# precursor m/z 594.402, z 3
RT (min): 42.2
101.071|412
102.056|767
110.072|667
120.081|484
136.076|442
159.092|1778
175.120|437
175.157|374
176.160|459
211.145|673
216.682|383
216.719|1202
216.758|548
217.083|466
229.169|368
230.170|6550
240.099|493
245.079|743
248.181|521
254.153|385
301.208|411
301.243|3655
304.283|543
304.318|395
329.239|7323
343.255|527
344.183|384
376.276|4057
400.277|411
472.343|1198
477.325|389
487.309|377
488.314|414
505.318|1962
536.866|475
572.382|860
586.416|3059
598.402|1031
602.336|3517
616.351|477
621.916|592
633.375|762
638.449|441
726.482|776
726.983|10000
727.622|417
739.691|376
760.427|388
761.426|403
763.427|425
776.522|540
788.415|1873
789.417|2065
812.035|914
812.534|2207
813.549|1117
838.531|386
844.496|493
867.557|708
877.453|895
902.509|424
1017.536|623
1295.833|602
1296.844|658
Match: (+229.16)-VPLVAEK(+229.16)PLK(+229.16)
Probability: 99%
Formula: C76[13C]12H152N15[15N]3O19; Cleavages seen: 7 of 9; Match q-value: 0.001; Taxon: Rattus norvegicus; Precursor neutral mass: 1780.184 Da
Interpreted peaks:
726.98 → y9^2
329.24 → b1
230.17 → whole tag
376.28 → y1
301.24 → a1
586.42 → y3
472.34 → y4^2
598.40 → b7^2
572.38 → y6^2
102.06 → imm E
867.56 → internal PLVAEK(+229.16)
211.15 → internal PL
621.92 → y7^2
536.87 → y5^2
638.45 → b4
838.53 → b6
487.31 → internal EK(+229.16)

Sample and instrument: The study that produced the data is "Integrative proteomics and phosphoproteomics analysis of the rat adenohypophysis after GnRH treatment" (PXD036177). organism=Rattus norvegicus. Conditions of this sample: material: adenohypophysis; multiplexed conditions: negative control and GnRH (gonadorelin) treated. Cleavage enzyme: trypsin. Run on Q Exactive HF, fragmented with HCD.